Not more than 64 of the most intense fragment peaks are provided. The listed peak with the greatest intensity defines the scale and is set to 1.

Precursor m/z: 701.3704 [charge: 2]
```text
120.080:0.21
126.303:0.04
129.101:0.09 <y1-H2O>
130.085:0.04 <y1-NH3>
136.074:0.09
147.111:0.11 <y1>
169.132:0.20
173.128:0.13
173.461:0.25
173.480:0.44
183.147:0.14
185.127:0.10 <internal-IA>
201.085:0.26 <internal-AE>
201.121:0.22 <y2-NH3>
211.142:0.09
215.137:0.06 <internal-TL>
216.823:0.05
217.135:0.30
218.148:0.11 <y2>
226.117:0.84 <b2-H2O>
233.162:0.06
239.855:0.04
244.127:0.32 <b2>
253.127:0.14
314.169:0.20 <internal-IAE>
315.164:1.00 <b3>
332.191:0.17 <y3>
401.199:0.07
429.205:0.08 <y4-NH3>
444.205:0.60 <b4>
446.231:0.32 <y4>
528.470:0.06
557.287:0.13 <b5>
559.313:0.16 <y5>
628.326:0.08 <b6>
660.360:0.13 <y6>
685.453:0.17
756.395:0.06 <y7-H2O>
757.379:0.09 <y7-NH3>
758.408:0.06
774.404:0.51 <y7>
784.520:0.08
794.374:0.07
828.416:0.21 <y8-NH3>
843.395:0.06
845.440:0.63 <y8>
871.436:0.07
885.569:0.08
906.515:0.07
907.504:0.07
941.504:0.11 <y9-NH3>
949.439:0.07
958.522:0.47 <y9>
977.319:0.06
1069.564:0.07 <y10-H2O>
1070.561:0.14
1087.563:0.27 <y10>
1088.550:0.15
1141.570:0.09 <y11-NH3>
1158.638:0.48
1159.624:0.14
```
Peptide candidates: {"[Carbamyl]-SIAELANTLNNAK": "90%"}
Molecular formula: C58H100N18O22
Mass error: +0.2 ppm
Share of listed intensity explained: 65%
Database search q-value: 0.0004
Source protein: Triosephosphate isomerase (ROHU_019468, A0A498N8T4)
Residues: 20-32
Species: Labeo rohita
Order not fixed by the main ion series: S1-I2

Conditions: Organism of origin: Labeo rohita. The sample: material: intestine tissue; treatment: vehicle (PBS injection); time: 48 hours post infection. Cleavage enzyme: trypsin. MS/MS on Orbitrap Fusion, fragmentation by HCD.